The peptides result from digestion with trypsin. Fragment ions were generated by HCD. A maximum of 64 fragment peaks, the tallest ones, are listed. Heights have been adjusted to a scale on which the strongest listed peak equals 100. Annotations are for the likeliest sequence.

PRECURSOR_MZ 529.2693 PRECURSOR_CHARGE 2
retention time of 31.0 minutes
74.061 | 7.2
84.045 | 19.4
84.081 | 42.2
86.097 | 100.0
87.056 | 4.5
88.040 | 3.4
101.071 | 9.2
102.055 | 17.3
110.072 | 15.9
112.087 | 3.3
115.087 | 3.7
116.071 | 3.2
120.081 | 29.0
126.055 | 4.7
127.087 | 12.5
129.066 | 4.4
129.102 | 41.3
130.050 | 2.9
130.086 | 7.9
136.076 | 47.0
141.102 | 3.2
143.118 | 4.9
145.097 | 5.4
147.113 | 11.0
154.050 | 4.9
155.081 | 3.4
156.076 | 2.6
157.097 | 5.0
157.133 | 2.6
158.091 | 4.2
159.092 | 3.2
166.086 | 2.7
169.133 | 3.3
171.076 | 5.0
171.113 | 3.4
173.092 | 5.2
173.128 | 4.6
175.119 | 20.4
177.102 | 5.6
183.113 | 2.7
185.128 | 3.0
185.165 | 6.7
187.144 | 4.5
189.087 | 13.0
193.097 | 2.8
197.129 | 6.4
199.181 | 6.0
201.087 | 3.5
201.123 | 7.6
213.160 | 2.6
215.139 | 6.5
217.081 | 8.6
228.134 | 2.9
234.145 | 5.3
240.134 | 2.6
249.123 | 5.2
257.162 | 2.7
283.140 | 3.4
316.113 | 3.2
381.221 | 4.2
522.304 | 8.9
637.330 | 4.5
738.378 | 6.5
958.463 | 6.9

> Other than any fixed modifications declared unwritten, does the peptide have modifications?
The answer is no.

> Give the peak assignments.
74.061 imm(T) | 88.040 imm(D) | 112.087 imm(R-NH3) | 120.081 imm(F) | 129.102 a2 | 136.076 imm(Y) | 157.097 b2 | 158.091 y1-NH3 | 175.119 y1 | 257.162 y2-NH3 | 522.304 y4 | 637.330 y5 | 738.378 y6 | 958.463 y8

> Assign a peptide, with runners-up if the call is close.
* VGYTDTFVR (confident, 99%)

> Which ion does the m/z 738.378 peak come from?
The peak at m/z 738.378 belongs to y6, i.e. the last 6 residues (TDTFVR), charge 1+.

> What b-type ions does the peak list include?
b2.

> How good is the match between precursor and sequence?
Using the theoretical m/z of 529.2693, one obtains an error of 0.0 ppm.